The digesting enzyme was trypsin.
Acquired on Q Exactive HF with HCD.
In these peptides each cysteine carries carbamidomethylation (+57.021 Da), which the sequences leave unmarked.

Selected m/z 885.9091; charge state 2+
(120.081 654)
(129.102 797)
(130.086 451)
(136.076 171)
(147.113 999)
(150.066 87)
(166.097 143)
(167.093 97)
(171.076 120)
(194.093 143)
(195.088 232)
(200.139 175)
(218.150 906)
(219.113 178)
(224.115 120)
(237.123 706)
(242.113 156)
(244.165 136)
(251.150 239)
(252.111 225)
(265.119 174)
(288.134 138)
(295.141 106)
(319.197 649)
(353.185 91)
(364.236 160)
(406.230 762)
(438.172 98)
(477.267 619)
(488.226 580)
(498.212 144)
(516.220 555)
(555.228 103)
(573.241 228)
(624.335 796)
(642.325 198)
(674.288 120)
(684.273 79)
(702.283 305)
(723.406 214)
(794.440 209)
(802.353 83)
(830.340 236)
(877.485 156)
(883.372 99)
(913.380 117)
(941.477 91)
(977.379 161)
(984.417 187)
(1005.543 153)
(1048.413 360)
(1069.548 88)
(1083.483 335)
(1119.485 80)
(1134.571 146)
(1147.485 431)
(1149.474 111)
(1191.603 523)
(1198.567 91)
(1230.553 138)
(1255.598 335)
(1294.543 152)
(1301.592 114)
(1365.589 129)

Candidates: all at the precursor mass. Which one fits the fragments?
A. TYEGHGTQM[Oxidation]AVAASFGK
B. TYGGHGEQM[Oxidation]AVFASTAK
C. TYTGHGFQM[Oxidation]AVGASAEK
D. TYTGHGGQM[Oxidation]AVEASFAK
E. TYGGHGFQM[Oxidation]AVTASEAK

The answer is TYGGHGEQM[Oxidation]AVFASTAK, option B. b and y ions matched to peaks: 2 for A, 21 for B, 2 for C, 6 for D and 8 for E.

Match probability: 99%
Assigned peaks: y1+ 147.113, y2+ 218.150, y3+ 319.197, y4+ 406.230, y5+ 477.267, y6+ 624.335, y7+ 723.406, y8+ 794.440, y9+ 941.477, y11+ 1198.567, y12+ 1255.598, b2+ 265.119, b5+ 516.220, b6+ 573.241, b7+ 702.283, b8+ 830.340, b9+ 977.379, b10+ 1048.413, b11+ 1147.485, b12+ 1294.543, b13+ 1365.589, y1-H2O+ 129.102, y1-NH3+ 130.086, y2-H2O+ 200.139, y10-CH4SO+ 1005.543, y11-CH4SO+ 1134.571, y12-CH4SO+ 1191.603, b5-H2O+ 498.212, b6-H2O+ 555.228, b7-H2O+ 684.273, b9-CH4SO+ 913.380, b10-CH4SO+ 984.417, b11-CH4SO+ 1083.483, b12-CH4SO+ 1230.553, b13-CH4SO+ 1301.592, b13-H2O++ 674.288, a2+ 237.123, a5+ 488.226, a8+ 802.353, a11+ 1119.485, GH-CO internal 167.093, GH internal 195.088, FA internal 219.113, GGH internal 252.111, imm(F) 120.081, imm(Y) 136.076